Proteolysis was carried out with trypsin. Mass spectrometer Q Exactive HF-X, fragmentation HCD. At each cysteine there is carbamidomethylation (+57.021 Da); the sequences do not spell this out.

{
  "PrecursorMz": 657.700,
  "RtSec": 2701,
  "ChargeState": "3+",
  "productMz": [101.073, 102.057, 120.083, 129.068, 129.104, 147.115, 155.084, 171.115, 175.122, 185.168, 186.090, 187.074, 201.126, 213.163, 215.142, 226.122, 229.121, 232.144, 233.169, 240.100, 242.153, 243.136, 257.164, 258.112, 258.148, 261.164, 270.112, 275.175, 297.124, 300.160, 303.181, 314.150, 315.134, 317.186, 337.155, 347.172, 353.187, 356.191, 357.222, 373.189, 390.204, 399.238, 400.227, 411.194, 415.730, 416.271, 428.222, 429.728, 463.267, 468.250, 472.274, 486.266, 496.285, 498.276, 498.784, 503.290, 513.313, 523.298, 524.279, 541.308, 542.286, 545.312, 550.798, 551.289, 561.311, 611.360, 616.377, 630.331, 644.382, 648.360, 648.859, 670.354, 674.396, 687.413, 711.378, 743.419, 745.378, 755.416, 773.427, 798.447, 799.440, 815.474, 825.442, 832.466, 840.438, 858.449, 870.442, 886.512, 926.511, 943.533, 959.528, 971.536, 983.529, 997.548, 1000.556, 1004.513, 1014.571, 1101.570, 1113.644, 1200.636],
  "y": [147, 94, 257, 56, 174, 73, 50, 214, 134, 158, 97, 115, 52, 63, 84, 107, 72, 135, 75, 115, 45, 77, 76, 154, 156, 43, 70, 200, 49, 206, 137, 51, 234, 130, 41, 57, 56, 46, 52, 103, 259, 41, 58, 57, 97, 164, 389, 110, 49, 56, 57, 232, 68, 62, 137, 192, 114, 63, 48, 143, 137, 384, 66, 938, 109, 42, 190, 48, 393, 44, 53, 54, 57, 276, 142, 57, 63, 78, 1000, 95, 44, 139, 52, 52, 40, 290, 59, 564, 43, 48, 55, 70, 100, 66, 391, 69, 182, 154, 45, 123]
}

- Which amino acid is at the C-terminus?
  Lysine (K).

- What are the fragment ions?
  147.115 -> y1, 275.175 -> y2, 390.204 -> y3, 503.290 -> y4, 616.377 -> y5, 687.413 -> y6, 815.474 -> y7, 943.533 -> y8, 472.274 -> y8²⁺, 1000.556 -> y9, 1113.644 -> y10, 743.419 -> y13²⁺, 229.121 -> b2, 357.222 -> b3, 711.378 -> b6, 356.191 -> b6²⁺, 858.449 -> b7, 429.728 -> b7²⁺, 971.536 -> b8, 486.266 -> b8²⁺, 129.104 -> y1-H2O, 257.164 -> y2-H2O, 258.148 -> y2-NH3, 798.447 -> y7-NH3, 399.238 -> y7-H2O²⁺, 926.511 -> y8-NH3, 463.267 -> y8-H2O²⁺, 983.529 -> y9-NH3, 468.250 -> b4-H2O, 840.438 -> b7-H2O, 201.126 -> a2, 314.150 -> int. GQQ, 101.073 -> immonium Q, 102.057 -> immonium E, 120.083 -> immonium F

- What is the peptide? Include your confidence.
  LDKEPQFIGQQALIDQK
Chance of being right: 0.99
Apparently also in the isolation window: LGEQIEVEIQR, 2+, precursor 657.37. Ions: 171.115 -> b2, 175.122 -> y1, 300.160 -> b3, 303.181 -> y2, 416.271 -> y3, 428.222 -> b4, 541.308 -> b5, 545.312 -> y4, 644.382 -> y5, 670.354 -> b6, 773.427 -> y6, 886.512 -> y7, 1014.571 -> y8, 1200.636 -> y10